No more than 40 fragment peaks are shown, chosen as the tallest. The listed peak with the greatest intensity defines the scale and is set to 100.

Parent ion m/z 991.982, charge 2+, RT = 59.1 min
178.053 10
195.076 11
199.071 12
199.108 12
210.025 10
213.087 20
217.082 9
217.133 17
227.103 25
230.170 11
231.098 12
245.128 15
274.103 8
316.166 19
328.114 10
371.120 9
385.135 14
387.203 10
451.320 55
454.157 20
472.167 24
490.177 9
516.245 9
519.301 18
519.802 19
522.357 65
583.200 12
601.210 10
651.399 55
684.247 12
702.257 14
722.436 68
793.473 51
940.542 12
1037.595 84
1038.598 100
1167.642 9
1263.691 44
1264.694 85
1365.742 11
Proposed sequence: ETDGSETPEPFAAEAK[+304.2071] (99%)
Calculated mass: 1981.9441 Da; Source protein: Staphylococcal nuclease domain-containing protein 1 (Snd1, Q78PY7); Precursor neutral mass: 1981.949 Da; Order taken from the database: E1-T2, D3-S5, E6-T7, P8-E9
Labelled peaks:
178.053 10 ?
195.076 11 ?
199.071 12 internal TD-18
199.108 12 internal TP
210.025 10 ?
213.087 20 b2-18
217.082 9 internal TD
217.133 17 internal PF-28
227.103 25 internal PE
230.170 11 ?
231.098 12 b2
245.128 15 internal PF
274.103 8 internal TDG
316.166 19 internal PFA
328.114 10 b3-18
371.120 9 ?
385.135 14 b4-18
387.203 10 internal PFAA
451.320 55 y1
454.157 20 ?
472.167 24 b5-18
490.177 9 b5
516.245 9 internal PFAAE
519.301 18 ?
519.802 19 ?
522.357 65 y2
583.200 12 ?
601.210 10 b6-18
651.399 55 y3
684.247 12 ?
702.257 14 b7-18
722.436 68 y4
793.473 51 y5
940.542 12 y6
1037.595 84 y7
1038.598 100 y7 M+1
1167.642 9 ?
1263.691 44 y9
1264.694 85 ?
1365.742 11 ?

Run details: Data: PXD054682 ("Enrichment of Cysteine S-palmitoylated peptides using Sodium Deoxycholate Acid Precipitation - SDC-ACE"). The study covers Acyrthosiphon pisum and Mus musculus. Recorded for this sample: material: tissue membrane protein fraction (pooled TMT mix of six tissues); tmt channels: kidney, heart, brain, liver, brown adipose tissue, white adipose tissue (2 replicates each), tissue mixture; extract: SDC-ACE enriched de-palmitoylated peptides; method: TMTpro labelling, high pH RP fractionation, Orbitrap Exploris 480, HCD; fraction: high pH fraction 04. The protein sample was treated with trypsin for digestion. Ions fragmented via HCD.